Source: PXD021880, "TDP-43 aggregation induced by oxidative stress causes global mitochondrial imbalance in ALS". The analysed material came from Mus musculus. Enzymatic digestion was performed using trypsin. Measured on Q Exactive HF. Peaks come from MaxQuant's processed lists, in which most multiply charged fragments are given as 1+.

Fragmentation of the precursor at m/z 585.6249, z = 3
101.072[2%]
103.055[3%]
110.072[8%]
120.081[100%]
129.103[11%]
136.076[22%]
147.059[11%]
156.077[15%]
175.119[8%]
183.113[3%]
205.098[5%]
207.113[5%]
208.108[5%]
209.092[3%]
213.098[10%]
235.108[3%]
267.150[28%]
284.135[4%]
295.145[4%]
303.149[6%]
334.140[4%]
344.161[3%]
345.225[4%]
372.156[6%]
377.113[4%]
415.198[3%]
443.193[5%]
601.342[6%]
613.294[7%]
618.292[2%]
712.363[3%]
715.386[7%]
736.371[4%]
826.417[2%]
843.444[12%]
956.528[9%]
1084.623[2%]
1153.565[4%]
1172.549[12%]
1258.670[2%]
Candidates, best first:
1. FFSDC[Propionamide]KIQNGAQGIR - probable, 90%
Mass error: -2.3 ppm; Intensity explained: 57%; Cleavages seen: 9 of 14; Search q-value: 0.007; Protein: Heterogeneous nuclear ribonucleoprotein H (Hnrnph1, O35737); Residues: 30-44; Precursor neutral mass: 1753.853 Da
What each peak is: 120.08 imm. F, 267.15 a(2), 843.44 y(8), 956.53 y(9), 175.12 y(1), 715.39 y(7), 303.15 internal C[Propionamide]K, 601.34 y(6), 207.11 internal FS-28, 295.15 b(2), 345.23 y(3), 377.11 internal SDC[Propionamide], 235.11 internal FS, 1258.67 y(11), 101.07 imm. Q, 826.42 y(8)-17, 1084.62 y(10)